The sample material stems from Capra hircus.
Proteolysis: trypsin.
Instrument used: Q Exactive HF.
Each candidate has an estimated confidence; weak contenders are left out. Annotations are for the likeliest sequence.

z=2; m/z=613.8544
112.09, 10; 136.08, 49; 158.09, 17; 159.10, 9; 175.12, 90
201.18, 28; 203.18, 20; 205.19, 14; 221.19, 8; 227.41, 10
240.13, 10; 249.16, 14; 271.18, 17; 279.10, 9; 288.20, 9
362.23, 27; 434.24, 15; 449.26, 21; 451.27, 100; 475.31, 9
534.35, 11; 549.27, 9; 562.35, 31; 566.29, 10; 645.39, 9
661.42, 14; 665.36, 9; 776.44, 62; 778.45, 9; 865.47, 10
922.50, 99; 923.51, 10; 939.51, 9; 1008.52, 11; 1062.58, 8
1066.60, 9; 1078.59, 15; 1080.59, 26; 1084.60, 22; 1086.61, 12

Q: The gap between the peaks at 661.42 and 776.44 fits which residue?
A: The spacing of 115.02 matches aspartate (D), whose residue mass is 115.03.

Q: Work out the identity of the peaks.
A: 175.12 y1+, 288.20 y2+, 451.27 y3+, 566.29 y4+, 665.36 y5+, 778.45 y6+, 865.47 y7+, 362.23 b1+, 449.26 b2+, 562.35 b3+, 661.42 b4+, 776.44 b5+, 939.51 b6+, 158.09 y1-NH3+, 271.18 y2-NH3+, 434.24 y3-NH3+, 549.27 y4-NH3+, 534.35 a3+, 279.10 DY internal, 112.09 imm R-NH3, 136.08 imm Y

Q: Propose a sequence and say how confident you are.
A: [iTRAQ8plex]-GSLVDYLR
Certainty: 99%

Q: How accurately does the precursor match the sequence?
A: theoretical_mz=613.8559; error=-2.5 ppm.

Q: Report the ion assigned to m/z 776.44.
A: Ion: b5+. m/z: 776.44. Corresponds to the first 5 residues (GSLVD), charge 1+.